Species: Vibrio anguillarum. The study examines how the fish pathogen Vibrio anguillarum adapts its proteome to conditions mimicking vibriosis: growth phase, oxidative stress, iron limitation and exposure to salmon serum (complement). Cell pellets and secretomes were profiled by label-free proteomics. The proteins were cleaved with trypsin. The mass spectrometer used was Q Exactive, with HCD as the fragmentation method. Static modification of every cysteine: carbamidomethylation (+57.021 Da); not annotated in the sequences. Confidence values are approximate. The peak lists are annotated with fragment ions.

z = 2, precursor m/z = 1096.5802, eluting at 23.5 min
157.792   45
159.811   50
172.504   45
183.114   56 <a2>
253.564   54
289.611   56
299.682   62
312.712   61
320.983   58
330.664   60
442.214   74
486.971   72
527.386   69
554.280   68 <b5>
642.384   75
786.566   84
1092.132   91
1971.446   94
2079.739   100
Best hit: (pyro)-QVEITAENGLHTRPAAQFVK [tentative, 60%]
Neutral mass: 2191.146 Da